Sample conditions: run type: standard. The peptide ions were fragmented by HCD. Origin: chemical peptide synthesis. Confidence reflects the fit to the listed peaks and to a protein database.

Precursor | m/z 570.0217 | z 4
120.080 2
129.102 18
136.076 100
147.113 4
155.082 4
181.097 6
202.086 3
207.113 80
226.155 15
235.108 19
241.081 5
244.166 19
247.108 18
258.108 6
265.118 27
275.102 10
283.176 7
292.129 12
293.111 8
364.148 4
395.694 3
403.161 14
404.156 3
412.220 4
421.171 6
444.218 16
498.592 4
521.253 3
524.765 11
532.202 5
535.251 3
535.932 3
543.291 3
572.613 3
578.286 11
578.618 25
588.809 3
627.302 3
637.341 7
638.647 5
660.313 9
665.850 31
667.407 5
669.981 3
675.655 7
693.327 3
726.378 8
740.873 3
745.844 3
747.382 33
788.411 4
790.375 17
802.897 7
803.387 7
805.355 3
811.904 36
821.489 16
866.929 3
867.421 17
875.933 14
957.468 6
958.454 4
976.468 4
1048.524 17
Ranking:
#1 AYEYQEYGPKPYKC[Carbamidomethyl]QQPK - 0.99
Mods: carbamidomethylation on C14
Molecular formula: C104H149N25O31S
Error: +0.2 ppm
Matched intensity: 74%
Neutral mass: 2276.058 Da
Ions assigned: 129.102 (y1-18) | 136.076 (Y immonium) | 147.113 (y1) | 155.082 (int. GP) | 207.113 (a2) | 226.155 (y2-18) | 235.108 (b2) | 244.166 (y2) | 258.108 (int. QE) | 265.118 (int. YE-28) | 275.102 (int. YE-18) | 283.176 (int. GPK) | 292.129 (int. YQ) | 293.111 (int. YE) | 364.148 (b3) | 403.161 (int. EYQ-18) | 421.171 (int. EYQ) | 498.592 (y12^3) | 524.765 (y8^2) | 588.809 (y9^2) | 637.341 (y10^2) | 638.647 (y15^3) | 660.313 (y5) | 665.850 (y11^2) | 747.382 (y12^2) | 788.411 (y6) | 802.897 (y13-18^2) | 803.387 (y13-17^2) | 811.904 (y13^2) | 866.929 (y14-18^2) | 867.421 (y14-17^2) | 875.933 (y14^2) | 957.468 (y15^2) | 1048.524 (y8)